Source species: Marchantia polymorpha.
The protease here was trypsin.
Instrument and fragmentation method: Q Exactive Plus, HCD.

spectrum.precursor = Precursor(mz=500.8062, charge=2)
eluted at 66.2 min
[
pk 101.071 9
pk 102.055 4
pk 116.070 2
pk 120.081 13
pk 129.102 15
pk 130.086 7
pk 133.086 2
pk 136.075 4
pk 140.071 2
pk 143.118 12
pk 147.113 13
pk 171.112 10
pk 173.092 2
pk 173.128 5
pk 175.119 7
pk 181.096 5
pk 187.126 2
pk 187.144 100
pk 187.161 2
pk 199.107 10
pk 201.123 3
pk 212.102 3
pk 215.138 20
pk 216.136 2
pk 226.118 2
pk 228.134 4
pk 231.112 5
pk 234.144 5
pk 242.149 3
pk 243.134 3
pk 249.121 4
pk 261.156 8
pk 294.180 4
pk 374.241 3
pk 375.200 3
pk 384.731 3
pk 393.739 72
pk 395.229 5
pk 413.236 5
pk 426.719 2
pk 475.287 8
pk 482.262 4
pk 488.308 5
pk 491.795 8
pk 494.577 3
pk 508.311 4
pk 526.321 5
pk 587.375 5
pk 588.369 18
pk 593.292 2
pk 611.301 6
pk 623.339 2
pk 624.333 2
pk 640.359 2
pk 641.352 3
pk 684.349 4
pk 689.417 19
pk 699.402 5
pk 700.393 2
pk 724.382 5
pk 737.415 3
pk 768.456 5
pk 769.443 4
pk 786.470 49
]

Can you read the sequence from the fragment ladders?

A precursor at m/z 500.8062 with charge 2+ means a neutral mass of 999.598 Da.

Start at 19.018 (water plus a proton) and follow the y series from the C-terminus:
y1 147.113: +128.095 = K
y2 261.156: +114.043 = N
y3 374.241: +113.085 = L/I
y4 475.287: +101.046 = T
y5 588.369: +113.082 = L/I
y6 689.417: +101.048 = T
y7 786.470: +97.053 = P
The whole peptide (MH+) lies 214.14 above the last y ion, matching possibly L/I + T

b ladder as read from the N-terminus, with a proton (1.007) as the base:
b2 215.138: +214.131 = possibly L/I + T
b4 413.236: +198.098 = possibly P + T
b5 526.321: +113.085 = L/I

Together the steps give [214.131]PTLTLNK, with each open stretch written as its mass. I and L are not distinguished.

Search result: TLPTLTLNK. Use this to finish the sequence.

- TL: calculated 214.132, observed 214.131
The whole peptide comes to 999.596 Da, against 999.598 measured.

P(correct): 0.99
Assignments: 147.113: y1, 261.156: y2, 374.241: y3, 475.287: y4, 588.369: y5, 689.417: y6, 786.470: y7, 393.739: y7 2+, 215.138: b2, 413.236: b4, 526.321: b5, 129.102: y1-H2O, 130.086: y1-NH3, 768.456: y7-H2O, 769.443: y7-NH3, 384.731: y7-H2O 2+, 294.180: b3-H2O, 395.229: b4-H2O, 508.311: b5-H2O, 187.144: a2, 491.795: precursor-H2O 2+, 171.112: internal-PT-CO, 181.096: internal-PT-H2O, 199.107: internal-PT, 228.134: internal-LN